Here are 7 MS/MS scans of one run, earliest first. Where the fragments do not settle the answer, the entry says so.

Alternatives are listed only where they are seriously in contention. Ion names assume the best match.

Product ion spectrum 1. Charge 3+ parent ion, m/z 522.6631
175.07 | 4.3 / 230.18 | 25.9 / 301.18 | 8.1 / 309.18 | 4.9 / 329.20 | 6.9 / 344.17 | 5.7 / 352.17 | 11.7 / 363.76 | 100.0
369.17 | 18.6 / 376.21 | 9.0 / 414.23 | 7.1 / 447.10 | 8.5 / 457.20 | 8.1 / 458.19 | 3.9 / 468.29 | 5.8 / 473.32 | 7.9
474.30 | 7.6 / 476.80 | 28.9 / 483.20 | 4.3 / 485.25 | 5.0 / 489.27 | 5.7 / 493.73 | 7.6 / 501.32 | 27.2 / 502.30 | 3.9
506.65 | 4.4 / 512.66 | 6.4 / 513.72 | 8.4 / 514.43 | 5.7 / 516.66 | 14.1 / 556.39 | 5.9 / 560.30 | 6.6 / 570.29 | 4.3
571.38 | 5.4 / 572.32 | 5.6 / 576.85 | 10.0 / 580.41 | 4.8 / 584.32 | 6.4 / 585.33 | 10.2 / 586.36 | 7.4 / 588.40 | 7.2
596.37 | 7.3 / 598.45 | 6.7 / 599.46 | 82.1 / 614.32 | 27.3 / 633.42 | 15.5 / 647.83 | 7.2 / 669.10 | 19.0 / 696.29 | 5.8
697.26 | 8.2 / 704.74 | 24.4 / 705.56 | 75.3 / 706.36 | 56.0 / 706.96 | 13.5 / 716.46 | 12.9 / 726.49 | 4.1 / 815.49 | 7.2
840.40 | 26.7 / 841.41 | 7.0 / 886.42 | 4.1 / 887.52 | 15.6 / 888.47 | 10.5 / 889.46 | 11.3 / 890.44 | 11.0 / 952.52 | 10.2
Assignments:
mz,ion
175.07,y(1) +R
369.17,y(3) +PP
726.49,y(4) +K[+229.1629]
363.76,y(4)²⁺
952.52,y(6) +PE
476.80,y(6)²⁺
576.85,y(8)²⁺ +SL
633.42,y(9)²⁺ +L
301.18,b(1) +[+229.1629]-A
414.23,b(2) +L
501.32,b(3) +S
614.32,b(4) +L
840.40,b(6) +PE
599.46,b(7)²⁺ +K[+229.1629]
647.83,b(8)²⁺ +P
696.29,b(9)²⁺ +P
352.17,y(3)-NH3
596.37,b(4)-H2O
473.32,a(3)
516.66,parent-H2O³⁺
502.30,b(3) M+1
841.41,b(6) M+1
Proposed sequence: [+229.1629]-ALSLPEK[+229.1629]PPR
Match probability: 99%
Alternative assignments: n/a
Calculated mass: 1564.9707 Da
Precursor error: -2.0 ppm
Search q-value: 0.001
Taxon: Homo sapiens
Neutral mass: 1564.967 Da
Peptide ends: one end was not made by the enzyme
Residues the ladder does not order: P5-E6

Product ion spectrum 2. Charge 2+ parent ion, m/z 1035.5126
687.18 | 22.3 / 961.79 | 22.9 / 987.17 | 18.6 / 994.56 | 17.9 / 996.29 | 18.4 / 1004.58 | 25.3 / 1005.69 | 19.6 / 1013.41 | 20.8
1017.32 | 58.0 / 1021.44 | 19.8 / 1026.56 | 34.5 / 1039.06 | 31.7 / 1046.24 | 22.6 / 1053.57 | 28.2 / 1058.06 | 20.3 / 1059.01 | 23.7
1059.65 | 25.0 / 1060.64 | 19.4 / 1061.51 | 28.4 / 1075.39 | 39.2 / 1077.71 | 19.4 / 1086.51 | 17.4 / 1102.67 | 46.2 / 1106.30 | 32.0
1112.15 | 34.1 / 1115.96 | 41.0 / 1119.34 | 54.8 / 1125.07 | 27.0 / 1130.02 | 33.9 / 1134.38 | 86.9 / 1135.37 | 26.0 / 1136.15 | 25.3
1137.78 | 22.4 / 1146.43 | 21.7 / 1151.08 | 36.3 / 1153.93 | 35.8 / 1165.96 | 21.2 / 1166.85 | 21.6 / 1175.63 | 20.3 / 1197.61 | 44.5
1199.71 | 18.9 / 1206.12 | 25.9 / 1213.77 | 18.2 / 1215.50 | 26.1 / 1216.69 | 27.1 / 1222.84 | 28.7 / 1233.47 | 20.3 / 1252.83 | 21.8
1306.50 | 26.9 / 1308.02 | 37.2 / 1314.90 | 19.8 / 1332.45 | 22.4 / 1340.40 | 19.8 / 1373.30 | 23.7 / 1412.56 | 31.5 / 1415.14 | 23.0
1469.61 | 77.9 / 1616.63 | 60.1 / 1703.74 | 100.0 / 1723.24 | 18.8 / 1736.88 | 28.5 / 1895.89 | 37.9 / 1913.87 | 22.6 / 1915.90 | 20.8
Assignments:
mz,ion
996.29,y(8)
1053.57,y(9) +G
1197.61,y(11) +GS
1412.56,y(14) +GGT
1469.61,y(15) +G
1616.63,y(16) +F
1703.74,y(17) +S
1017.32,b(9)
1895.89,b(17)
687.18,a(5)
1026.56,parent-H2O²⁺
Proposed sequence: [+229.1629]-HSFGGGTGSGFTSLLMER
Match probability: 85%
Alternative assignments: n/a
Calculated mass: 2069.0203 Da
Precursor error: -4.7 ppm
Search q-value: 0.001
Neutral mass: 2069.011 Da
Peptide ends: one end was not made by the enzyme
Residues the ladder does not order: G5-T7, G8-S9, F11-E17

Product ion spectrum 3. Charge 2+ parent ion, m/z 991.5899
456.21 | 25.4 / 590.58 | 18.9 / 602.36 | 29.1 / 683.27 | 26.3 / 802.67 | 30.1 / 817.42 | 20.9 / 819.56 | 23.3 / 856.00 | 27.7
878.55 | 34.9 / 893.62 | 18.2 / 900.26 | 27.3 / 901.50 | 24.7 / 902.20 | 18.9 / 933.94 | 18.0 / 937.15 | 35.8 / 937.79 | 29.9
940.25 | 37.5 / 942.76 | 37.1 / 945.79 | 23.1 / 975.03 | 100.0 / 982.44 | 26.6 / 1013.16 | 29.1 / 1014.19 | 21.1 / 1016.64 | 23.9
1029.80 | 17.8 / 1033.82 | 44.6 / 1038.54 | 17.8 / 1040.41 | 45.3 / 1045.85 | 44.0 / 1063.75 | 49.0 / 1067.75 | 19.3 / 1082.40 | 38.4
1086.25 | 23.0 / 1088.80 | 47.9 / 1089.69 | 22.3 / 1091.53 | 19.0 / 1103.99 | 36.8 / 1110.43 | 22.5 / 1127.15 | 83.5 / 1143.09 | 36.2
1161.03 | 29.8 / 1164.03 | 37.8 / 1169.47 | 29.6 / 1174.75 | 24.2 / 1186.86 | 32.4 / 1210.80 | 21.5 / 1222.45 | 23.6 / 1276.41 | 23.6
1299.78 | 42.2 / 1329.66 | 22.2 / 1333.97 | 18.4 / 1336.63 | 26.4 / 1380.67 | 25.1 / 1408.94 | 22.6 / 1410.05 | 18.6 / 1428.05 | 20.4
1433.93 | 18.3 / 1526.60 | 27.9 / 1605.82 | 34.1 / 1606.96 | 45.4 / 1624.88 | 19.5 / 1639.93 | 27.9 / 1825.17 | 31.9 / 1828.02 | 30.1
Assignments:
mz,ion
602.36,y(3) +LIK[+229.1629]
802.67,y(5) +AE
456.21,b(2) +[+229.1629]-IL
683.27,b(4) +VQ
590.58,b(9)²⁺
1605.82,b(13)
1091.53,b(8)-NH3
Proposed sequence: [+229.1629]-ILVQGC[+57.0215]HAAAELIK[+229.1629] isolated at M+1
Match probability: 40%
Alternative assignments: n/a
Neutral mass: 1981.165 Da (M+1 peak)

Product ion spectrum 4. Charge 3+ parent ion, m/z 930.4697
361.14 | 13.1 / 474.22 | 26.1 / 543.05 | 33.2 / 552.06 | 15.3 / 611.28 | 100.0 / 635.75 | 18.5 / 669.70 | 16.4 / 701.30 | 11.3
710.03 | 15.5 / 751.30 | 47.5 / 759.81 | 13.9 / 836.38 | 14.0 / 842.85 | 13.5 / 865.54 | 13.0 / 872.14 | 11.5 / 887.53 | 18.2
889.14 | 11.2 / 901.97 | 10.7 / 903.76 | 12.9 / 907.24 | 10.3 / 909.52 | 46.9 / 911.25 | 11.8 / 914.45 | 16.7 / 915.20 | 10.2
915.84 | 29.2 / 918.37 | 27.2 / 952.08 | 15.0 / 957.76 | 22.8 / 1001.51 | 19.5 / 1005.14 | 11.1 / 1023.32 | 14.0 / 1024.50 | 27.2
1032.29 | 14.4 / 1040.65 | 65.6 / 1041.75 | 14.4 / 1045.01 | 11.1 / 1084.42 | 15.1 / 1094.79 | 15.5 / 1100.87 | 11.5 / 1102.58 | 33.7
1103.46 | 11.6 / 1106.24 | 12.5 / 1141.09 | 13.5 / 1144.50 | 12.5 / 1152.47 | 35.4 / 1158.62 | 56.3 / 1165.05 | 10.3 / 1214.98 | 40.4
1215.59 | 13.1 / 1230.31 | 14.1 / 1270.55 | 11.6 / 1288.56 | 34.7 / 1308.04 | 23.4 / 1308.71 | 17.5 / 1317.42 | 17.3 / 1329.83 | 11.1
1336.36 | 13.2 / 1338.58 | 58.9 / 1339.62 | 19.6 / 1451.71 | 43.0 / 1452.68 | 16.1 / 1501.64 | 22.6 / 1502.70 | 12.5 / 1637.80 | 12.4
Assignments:
mz,ion
361.14,y(2) +WR
474.22,y(3) +L
611.28,y(4) +H
909.52,y(7) +QAV
1024.50,y(8) +D
1152.47,y(9) +Q
1338.58,y(11) +GE
669.70,y(11)²⁺
1501.64,y(12) +Y
751.30,y(12)²⁺
952.08,y(15)²⁺ +NTW
1045.01,y(16)²⁺ +W
1230.31,y(20)²⁺
701.30,b(5)
887.53,b(6) +W
1001.51,b(7) +N
1102.58,b(8) +T
1288.56,b(9) +W
1451.71,b(10) +Y
1637.80,b(12) +GE
1005.14,b(15)²⁺ +QDQ
1040.65,b(16)²⁺ +A
1158.62,b(18)²⁺ +VH
1214.98,b(19)²⁺ +L
1308.04,b(20)²⁺ +W
1270.55,b(9)-H2O
1103.46,b(8) M+1
1339.62,y(11) M+1
1452.68,b(10) M+1
1502.70,y(12) M+1
Proposed sequence: [+229.1629]-TLVGTWNTWYGEQDQAVHLWR
Match probability: 99%
Alternative assignments: n/a
Calculated mass: 2788.3924 Da
Precursor error: -1.9 ppm
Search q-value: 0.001
Taxon: Homo sapiens
Neutral mass: 2788.387 Da
Peptide ends: one end was not made by the enzyme
Residues the ladder does not order: L2-T5, G11-E12

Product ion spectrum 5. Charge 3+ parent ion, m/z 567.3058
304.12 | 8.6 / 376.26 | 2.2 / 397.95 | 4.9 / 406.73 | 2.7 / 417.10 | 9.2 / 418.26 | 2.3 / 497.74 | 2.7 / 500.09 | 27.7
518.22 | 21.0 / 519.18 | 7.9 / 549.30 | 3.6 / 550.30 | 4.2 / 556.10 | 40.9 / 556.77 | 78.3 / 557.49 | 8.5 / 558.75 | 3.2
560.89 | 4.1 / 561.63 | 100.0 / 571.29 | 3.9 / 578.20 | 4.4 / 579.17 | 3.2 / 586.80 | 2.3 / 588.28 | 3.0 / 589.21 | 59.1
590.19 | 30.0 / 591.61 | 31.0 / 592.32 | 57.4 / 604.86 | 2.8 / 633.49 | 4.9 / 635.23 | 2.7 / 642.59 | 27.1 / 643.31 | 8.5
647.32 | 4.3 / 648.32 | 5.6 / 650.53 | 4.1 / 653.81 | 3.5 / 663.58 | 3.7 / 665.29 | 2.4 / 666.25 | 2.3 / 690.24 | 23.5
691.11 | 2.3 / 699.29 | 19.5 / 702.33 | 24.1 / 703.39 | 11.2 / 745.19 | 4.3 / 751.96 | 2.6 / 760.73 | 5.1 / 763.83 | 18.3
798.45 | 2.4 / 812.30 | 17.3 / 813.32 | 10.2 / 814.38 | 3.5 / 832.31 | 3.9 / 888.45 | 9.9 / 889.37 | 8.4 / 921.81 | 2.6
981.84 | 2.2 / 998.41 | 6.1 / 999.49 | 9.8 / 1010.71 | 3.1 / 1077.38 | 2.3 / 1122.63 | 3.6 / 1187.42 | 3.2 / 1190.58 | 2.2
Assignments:
mz,ion
304.12,y(2) +ER
417.10,y(3) +I
518.22,y(4) +T
589.21,y(5) +A
702.33,y(6) +L
888.45,y(7) +W
1122.63,y(9) +SF
643.31,y(10)²⁺ +Y
578.20,b(3) +[+229.1629]-NAY
665.29,b(4) +S
812.30,b(5) +F
998.41,b(6) +W
556.77,b(7)²⁺ +L
591.61,b(8)²⁺ +A
642.59,b(9)²⁺ +T
699.29,b(10)²⁺ +I
763.83,b(11)²⁺ +E
571.29,y(5)-H2O
647.32,b(4)-H2O
648.32,b(4)-NH3
550.30,a(3)
500.09,b(6)²⁺ or y(4)-H2O
418.26,y(3) M+1
519.18,y(4) M+1
590.19,y(5) M+1
703.39,y(6) M+1
813.32,b(5) M+1
Proposed sequence: [+229.1629]-NAYSFWLATIER
Match probability: 99%
Alternative assignments: n/a
Calculated mass: 1698.8932 Da
Precursor error: +1.4 ppm
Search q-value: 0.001
Taxon: Homo sapiens
Neutral mass: 1698.896 Da
Peptide ends: one end was not made by the enzyme
Residues the ladder does not order: N1-A2

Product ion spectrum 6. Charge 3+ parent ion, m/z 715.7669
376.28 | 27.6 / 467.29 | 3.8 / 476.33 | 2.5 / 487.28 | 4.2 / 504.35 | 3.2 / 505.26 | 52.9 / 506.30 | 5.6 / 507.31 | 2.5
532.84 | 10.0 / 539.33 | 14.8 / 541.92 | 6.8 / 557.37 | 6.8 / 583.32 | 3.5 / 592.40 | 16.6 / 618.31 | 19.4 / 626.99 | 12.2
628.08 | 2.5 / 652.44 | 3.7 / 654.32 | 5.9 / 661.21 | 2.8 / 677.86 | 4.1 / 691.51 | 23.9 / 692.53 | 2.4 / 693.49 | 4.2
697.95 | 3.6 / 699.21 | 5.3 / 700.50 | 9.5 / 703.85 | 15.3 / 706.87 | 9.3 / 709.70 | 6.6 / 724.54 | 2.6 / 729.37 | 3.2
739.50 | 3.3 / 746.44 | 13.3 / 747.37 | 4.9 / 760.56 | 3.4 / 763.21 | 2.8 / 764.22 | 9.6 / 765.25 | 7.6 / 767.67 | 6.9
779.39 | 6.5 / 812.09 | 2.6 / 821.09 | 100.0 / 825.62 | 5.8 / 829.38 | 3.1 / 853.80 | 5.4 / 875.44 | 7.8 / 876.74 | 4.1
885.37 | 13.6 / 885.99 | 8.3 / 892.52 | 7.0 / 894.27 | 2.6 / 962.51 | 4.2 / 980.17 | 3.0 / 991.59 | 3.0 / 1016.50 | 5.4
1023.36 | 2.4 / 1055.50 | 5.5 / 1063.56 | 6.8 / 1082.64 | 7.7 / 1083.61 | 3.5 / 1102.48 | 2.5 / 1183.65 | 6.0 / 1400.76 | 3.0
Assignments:
mz,ion
376.28,y(1) +K[+229.1629]
505.26,y(2) +Q[+0.9840]
618.31,y(3) +I
746.44,y(4) +Q
875.44,y(5) +E
962.51,y(6) +S
1063.56,y(7) +T
557.37,b(3) +[+229.1629]-LLT
654.32,b(4) +P
1082.64,b(8)
541.92,b(8)²⁺
1183.65,b(9) +T
592.40,b(9)²⁺
700.50,b(11)²⁺ +SE
764.22,b(12)²⁺ +Q
821.09,b(13)²⁺ +I
885.37,b(14)²⁺ +Q[+0.9840]
487.28,y(2)-H2O
729.37,y(4)-NH3
539.33,b(3)-H2O
476.33,b(7)-H2O²⁺
626.99,b(10)-H2O²⁺
691.51,b(11)-H2O²⁺
739.50,a(5)
506.30,y(2) M+1
747.37,y(4) M+1
1083.61,b(8) M+1
Proposed sequence: [+229.1629]-LLTPITTLTSEQIQ[+0.9840]K[+229.1629]
Match probability: 99%
Alternative assignments: n/a
Calculated mass: 2144.2710 Da
Precursor error: +3.7 ppm
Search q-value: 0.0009
Taxon: Homo sapiens
Neutral mass: 2144.279 Da
Residues the ladder does not order: L1-T3, I5-L8

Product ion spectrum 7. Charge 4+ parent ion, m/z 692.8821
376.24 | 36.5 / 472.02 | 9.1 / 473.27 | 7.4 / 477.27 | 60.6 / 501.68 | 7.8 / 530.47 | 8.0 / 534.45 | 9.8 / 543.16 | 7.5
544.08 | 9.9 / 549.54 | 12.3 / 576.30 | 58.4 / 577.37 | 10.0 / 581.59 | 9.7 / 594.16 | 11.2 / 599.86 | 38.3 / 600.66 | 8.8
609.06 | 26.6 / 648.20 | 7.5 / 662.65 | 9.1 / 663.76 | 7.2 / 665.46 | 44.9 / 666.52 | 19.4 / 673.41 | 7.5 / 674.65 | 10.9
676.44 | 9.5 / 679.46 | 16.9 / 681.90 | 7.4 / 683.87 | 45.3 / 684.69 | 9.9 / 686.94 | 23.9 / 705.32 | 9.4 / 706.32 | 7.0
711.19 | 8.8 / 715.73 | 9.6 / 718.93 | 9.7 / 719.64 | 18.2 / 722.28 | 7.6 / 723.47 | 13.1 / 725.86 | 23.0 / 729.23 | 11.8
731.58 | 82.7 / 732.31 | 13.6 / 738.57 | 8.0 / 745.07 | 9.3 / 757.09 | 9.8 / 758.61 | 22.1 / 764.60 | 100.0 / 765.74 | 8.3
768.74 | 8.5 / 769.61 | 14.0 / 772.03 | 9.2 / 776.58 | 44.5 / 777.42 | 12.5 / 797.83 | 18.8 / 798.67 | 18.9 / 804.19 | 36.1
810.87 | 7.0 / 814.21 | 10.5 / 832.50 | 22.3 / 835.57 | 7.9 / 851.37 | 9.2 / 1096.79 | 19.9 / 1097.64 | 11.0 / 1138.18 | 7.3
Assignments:
mz,ion
376.24,y(1) +K[+229.1629]
477.27,y(2) +T
576.30,y(3) +V
581.59,y(9)²⁺
776.58,y(12)²⁺ +LNY
731.58,b(4)
665.46,b(10)²⁺
722.28,b(11)²⁺ +N
804.19,b(12)²⁺ +Y
832.50,b(13)²⁺ +G
1096.79,b(18)²⁺
577.37,y(3) M+1
Proposed sequence: [+229.1629]-NQMQIASTLLNYGAETNIVTK[+229.1629] isolated at M+1
Match probability: 95%
Alternative assignments: n/a
Calculated mass: 2766.4992 Da
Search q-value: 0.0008
Taxon: Homo sapiens
Neutral mass: 2767.499 Da (M+1 peak)
Residues the ladder does not order: N1-Q4, I5-L9, A14-I18

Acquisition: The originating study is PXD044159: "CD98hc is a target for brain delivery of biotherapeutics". Organism of origin: Homo sapiens. The study engineers an Fc-based transport vehicle binding CD98hc (SLC3A2) to carry antibodies across the blood-brain barrier, and characterises its kinetics and biodistribution in knock-in mice and cynomolgus monkeys. These runs are TMT-multiplexed proteomics of isolated brain vessels (capillaries), likely used to profile membrane transporter targets such as CD98hc at the blood-brain barrier. The runs are two TMT sets, each split into 8 high-pH fractions. Protease: trypsin. Peptides were fragmented with CID and the spectra were recorded on Orbitrap Fusion. Fragment tolerance: 0.5 m/z.